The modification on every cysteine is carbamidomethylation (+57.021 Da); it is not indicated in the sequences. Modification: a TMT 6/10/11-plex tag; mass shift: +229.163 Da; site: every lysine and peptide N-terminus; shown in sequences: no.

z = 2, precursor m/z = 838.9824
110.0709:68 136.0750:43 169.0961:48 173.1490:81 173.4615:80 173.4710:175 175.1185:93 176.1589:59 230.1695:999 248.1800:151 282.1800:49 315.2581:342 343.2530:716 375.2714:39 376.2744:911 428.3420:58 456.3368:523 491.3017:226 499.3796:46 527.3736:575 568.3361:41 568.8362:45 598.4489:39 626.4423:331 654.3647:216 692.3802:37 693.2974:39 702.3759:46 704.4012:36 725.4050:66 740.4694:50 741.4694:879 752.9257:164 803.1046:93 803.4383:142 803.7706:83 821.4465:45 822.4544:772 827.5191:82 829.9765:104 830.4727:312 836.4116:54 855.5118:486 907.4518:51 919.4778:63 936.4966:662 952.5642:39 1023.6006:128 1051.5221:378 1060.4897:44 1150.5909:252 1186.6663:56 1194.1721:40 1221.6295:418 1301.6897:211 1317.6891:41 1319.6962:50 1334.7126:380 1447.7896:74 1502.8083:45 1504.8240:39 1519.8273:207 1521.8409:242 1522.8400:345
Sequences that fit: {"IIAVDNPAYDK": "confident, 99%"}
Elemental formula: C71[13C]8H127N15[15N]2O22
Precursor mass error: -2.9 ppm
Cleavages seen: 10 of 10
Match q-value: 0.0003
Residues the ladder does not order: none
Peak labels:
ion	m/z
Y immonium	136.0750
int(PA)	169.0961
tag ion	230.1695
a1	315.2581
b1	343.2530
y1	376.2744
a2	428.3420
b2	456.3368
y2	491.3017
a3	499.3796
b3	527.3736
a4	598.4489
b4	626.4423
y3	654.3647
y4	725.4050
b5	741.4694
y5	822.4544
a6	827.5191
prec-18^2+	829.9765
prec-17^2+	830.4727
b6	855.5118
y6-17	919.4778
y6	936.4966
b7	952.5642
b8	1023.6006
y7	1051.5221
y8	1150.5909
b9	1186.6663
y9	1221.6295
b10	1301.6897
y10-17	1317.6891
y10	1334.7126

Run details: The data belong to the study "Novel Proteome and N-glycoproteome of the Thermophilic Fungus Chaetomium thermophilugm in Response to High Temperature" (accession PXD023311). Species sampled: Thermochaetoides thermophila. Experimental condition: strain: CGMCC 3.17990; material: mycelium; medium: CCM medium; time: 3 days growth; temperature: 30, 50 and 55 °C mixed in one TMT set; fraction: 1. Digest: trypsin. The instrument was Q Exactive Plus, and the fragmentation method was HCD.